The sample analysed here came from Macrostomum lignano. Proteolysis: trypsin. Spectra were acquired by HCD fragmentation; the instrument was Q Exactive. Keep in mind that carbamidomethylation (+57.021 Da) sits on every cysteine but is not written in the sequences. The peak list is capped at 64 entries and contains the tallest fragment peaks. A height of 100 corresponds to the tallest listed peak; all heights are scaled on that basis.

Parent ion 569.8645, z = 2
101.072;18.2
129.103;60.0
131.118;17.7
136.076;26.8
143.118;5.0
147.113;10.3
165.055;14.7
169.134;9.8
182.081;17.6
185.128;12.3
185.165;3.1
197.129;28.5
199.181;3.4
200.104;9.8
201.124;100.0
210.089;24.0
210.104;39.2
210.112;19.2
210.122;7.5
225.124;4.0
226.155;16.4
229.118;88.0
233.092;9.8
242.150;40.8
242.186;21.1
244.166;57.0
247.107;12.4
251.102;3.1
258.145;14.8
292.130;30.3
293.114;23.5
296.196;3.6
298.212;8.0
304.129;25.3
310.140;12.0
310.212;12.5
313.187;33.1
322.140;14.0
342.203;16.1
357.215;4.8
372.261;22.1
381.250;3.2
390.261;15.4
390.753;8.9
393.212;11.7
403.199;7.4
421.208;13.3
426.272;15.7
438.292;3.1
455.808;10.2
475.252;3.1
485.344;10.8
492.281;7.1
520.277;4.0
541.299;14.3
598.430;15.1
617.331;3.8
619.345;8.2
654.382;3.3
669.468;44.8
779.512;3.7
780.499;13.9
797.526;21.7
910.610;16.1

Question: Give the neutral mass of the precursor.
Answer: 1137.714 Da [(m/z − 1.00728) × 2].

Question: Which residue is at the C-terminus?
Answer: Lysine, symbol K.

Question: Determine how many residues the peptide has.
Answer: It has 10 residues.

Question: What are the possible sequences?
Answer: DLLQAILKPK (prob. 99%)

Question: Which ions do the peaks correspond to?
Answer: 201.124: a2 | 229.118: b2 | 129.103: y1-H2O | 244.166: y2 | 669.468: y6 | 313.187: internal LQA | 372.261: y3 | 797.526: y7 | 101.072: imm. Q | 226.155: y2-H2O | 342.203: b3 | 910.610: y8 | 426.272: internal LLQA | 598.430: y5 | 541.299: b5 | 780.499: y7-NH3 | 485.344: y4 | 147.113: y1 | 455.808: y8^2 | 390.753: y7-NH3^2 | 298.212: internal AIL | 654.382: b6

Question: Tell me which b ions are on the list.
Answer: b2, b3, b5 and b6.

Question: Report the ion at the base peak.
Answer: Peak at m/z 201.124, assigned a2: the first 2 residues (DL), charge 1+, minus CO.